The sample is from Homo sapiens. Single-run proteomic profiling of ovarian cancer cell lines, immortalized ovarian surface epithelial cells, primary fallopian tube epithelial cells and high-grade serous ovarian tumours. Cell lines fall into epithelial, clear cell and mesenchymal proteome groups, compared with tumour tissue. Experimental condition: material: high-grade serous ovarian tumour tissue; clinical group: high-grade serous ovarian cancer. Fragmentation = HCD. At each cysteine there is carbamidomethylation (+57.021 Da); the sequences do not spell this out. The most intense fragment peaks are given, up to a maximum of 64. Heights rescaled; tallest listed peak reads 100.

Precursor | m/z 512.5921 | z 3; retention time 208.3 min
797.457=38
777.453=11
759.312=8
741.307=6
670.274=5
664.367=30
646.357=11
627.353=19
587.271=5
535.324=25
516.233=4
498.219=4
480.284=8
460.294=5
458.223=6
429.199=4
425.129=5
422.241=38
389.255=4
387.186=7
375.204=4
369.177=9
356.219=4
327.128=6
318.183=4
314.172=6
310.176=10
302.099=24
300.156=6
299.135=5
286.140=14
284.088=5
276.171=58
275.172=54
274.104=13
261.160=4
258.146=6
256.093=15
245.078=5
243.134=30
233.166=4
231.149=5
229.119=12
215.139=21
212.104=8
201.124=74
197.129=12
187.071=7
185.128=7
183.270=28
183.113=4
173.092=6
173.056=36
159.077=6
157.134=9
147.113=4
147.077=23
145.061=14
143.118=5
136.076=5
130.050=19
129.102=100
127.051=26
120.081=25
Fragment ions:
  147.077 y1
  275.172 y2
  422.241 y3
  535.324 y4
  664.367 y5
  777.453 y6
  173.056 b2
  302.099 b3
  759.312 b8
  130.050 y1-NH3
  258.146 y2-NH3
  646.357 y5-H2O
  284.088 b3-H2O
  670.274 b7-H2O
  741.307 b8-H2O
  145.061 a2
  274.104 a3
  300.156 int. LAD
  314.172 int. ELA
  356.219 int. LEI
  387.186 int. LADS
  389.255 int. IFK
  429.199 int. DELA
  120.081 imm F
Possible peptides:
1. GDELADSALEIFKQ | firm
Modifications: none | Formula: C67H106N16O25 | Intensity explained: 39% | Protein: Transforming growth factor-beta-induced protein ig-h3 (TGFBI, Q15582)